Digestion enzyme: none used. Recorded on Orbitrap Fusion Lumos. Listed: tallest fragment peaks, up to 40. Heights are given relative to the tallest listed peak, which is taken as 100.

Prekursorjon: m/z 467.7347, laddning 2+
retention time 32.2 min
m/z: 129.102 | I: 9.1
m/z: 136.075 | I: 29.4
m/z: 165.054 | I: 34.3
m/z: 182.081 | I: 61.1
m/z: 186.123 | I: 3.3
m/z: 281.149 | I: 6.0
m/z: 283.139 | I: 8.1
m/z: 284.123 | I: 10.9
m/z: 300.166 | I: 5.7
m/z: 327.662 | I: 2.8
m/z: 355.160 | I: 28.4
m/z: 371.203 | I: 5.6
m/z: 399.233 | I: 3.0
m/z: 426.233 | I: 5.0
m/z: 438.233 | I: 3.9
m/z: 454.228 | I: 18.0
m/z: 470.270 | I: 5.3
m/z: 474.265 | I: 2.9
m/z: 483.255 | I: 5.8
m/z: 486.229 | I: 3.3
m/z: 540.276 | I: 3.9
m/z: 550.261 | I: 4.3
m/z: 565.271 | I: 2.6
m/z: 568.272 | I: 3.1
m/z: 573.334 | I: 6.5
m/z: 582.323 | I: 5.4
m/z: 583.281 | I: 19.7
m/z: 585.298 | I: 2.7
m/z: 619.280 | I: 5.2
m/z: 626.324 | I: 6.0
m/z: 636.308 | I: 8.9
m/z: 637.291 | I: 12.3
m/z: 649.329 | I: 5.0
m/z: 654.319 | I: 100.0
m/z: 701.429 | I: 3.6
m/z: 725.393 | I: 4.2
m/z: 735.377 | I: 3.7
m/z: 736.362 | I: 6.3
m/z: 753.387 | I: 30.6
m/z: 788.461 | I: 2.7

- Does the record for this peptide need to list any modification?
  None to report.

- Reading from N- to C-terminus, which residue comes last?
  Y, that is, tyrosine.

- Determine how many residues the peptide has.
  The peptide is 9 residues long.

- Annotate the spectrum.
  182.081 y1, 281.149 y2, 300.166 b3, 583.281 b6, 654.319 b7, 327.662 b7++, 753.387 b8, 283.139 b3-NH3, 565.271 b6-H2O, 636.308 b7-H2O, 637.291 b7-NH3, 735.377 b8-H2O, 736.362 b8-NH3, 626.324 a7, 725.393 a8, 186.123 int. GK, 284.123 int. PAD, 355.160 int. PADA, 454.228 int. PADAV, 136.075 Y immonium

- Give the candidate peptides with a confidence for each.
    NGKPADAVY	high

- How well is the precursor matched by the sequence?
  Compared with the calculated m/z (467.7351), the error amounts to -0.8 ppm.

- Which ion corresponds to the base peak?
  That's b7 at m/z 654.319, in other words the first 7 residues (NGKPADA), charge 1+.